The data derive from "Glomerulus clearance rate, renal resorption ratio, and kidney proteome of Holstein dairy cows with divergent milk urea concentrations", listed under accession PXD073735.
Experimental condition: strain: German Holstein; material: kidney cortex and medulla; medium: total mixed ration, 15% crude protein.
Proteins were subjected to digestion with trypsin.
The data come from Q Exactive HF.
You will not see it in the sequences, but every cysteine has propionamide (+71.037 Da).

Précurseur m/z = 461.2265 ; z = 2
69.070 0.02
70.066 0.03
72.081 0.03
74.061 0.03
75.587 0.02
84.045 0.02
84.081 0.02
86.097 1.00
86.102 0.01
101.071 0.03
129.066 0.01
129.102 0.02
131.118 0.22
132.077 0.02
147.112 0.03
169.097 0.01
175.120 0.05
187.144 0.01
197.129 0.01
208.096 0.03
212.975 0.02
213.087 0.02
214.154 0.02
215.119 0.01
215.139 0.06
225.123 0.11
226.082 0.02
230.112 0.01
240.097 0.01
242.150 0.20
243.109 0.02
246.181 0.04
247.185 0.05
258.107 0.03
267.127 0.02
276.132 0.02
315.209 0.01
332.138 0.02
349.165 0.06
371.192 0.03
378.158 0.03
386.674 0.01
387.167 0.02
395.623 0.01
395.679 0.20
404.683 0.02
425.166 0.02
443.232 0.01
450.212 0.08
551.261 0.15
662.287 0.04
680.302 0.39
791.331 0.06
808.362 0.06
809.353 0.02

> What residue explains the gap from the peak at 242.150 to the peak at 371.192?
The interval measures 129.042 and matches glutamate (E), residue mass 129.043.

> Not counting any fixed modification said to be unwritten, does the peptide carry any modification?
Nope.

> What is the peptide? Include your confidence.
IQETTCR
Assignment confidence: very high
Other contenders: none in contention

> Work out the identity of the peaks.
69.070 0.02 unknown
70.066 0.03 unknown
72.081 0.03 unknown
74.061 0.03 immonium T
75.587 0.02 unknown
84.045 0.02 immonium E-H2O
84.081 0.02 unknown
86.097 1.00 immonium L/I
86.102 0.01 unknown
101.071 0.03 immonium Q
129.066 0.01 unknown
129.102 0.02 unknown
131.118 0.22 unknown
132.077 0.02 unknown
147.112 0.03 unknown
169.097 0.01 unknown
175.120 0.05 y1
187.144 0.01 unknown
197.129 0.01 unknown
208.096 0.03 unknown
212.975 0.02 unknown
213.087 0.02 unknown
214.154 0.02 a2
215.119 0.01 unknown
215.139 0.06 unknown
225.123 0.11 b2-NH3
226.082 0.02 unknown
230.112 0.01 internal QE-CO
240.097 0.01 internal QE-H2O
242.150 0.20 b2
243.109 0.02 unknown
246.181 0.04 unknown
247.185 0.05 unknown
258.107 0.03 internal QE
267.127 0.02 y4-H2O++
276.132 0.02 y4++
315.209 0.01 unknown
332.138 0.02 y2-NH3
349.165 0.06 y2
371.192 0.03 b3
378.158 0.03 unknown
386.674 0.01 unknown
387.167 0.02 unknown
395.623 0.01 unknown
395.679 0.20 y6-H2O++
404.683 0.02 y6++
425.166 0.02 unknown
443.232 0.01 unknown
450.212 0.08 y3
551.261 0.15 y4
662.287 0.04 y5-H2O
680.302 0.39 y5
791.331 0.06 y6-NH3
808.362 0.06 y6
809.353 0.02 unknown

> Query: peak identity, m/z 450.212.
At m/z 450.212 the ion is y3, which denotes the last 3 residues (TCR), charge 1+.

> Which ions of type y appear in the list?
y1, y2, y3, y4, y5 and y6.

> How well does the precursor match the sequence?
m/z calculated: 461.2266. Resulting error: -0.1 ppm.